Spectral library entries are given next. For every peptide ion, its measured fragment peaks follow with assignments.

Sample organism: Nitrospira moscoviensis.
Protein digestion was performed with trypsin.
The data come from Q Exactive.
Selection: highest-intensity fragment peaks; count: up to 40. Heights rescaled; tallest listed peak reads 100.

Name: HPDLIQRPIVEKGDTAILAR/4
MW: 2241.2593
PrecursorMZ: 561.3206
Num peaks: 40
171.111 15
175.119 64 y1
185.091 39 int. PD-CO
203.102 58
213.086 72 int. PD
231.097 61
233.164 28
234.133 25
235.118 57 b2
240.133 25
246.155 20 y2
326.168 39 int. PDL
332.134 29 b3-H2O
359.238 72 y3
407.199 15
472.323 86 y4
508.215 16
526.224 25
527.623 18
543.358 77 y5
544.233 19
557.069 20 p-NH3^4
585.345 15 b10^2
644.405 72 y6
649.311 36
702.405 24 y19^3
759.435 28 y7
762.409 25
816.453 100 y8
890.523 23 y16^2
893.442 60
944.552 22 y9
947.067 18 y17^2
950.560 16
952.478 15
1005.077 28
1005.597 19
1073.589 19 y10
1161.651 15
1162.661 17
Probability: 0.99

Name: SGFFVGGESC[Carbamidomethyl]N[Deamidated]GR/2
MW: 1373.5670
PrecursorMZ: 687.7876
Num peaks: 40
101.071 31
110.071 9
112.076 22
120.080 100 F immonium
120.089 8
129.102 36
130.086 10
136.075 23
147.112 15
157.133 10
171.112 11
175.119 17 y1
178.053 38
183.149 7
187.071 12 int. GE
187.144 14
219.148 9
225.042 9
232.139 45 y2
239.094 12
247.107 10
258.143 9
267.148 9
292.128 51 b3
300.154 7
347.164 9 y3
356.067 9
359.027 13
360.027 15
361.024 27
387.186 9
411.201 9
432.083 7
594.230 10 y5
780.281 10 y7
837.312 59 y8
936.377 20 y9
949.416 10
1020.455 16
1133.533 9
Probability: 0.99

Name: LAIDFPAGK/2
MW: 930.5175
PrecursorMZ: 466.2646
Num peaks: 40
70.066 12 P immonium
72.081 6
72.459 2
84.081 4 K-NH3 immonium
86.097 100 L/I immonium
87.055 2
110.071 8
120.080 14 F immonium
129.102 5 y1-H2O
130.065 7
130.086 2 y1-NH3
132.080 2
136.075 10
147.112 4 y1
157.133 31 a2
159.091 18
165.101 2
169.096 3 int. PA
175.118 4
185.128 19 b2
198.101 2
204.133 9 y2
216.112 4
223.106 3
226.118 2 int. PAG
229.116 3 int. ID
233.090 2
245.128 2 int. FP
263.102 2 int. DF
275.170 3 y3
277.132 2
300.152 3 int. AID
354.212 3 y4-H2O
357.247 2
372.222 32 y4
501.283 2
519.290 13 y5
634.316 9 y6
747.399 5 y7
818.433 3 y8
Probability: 0.99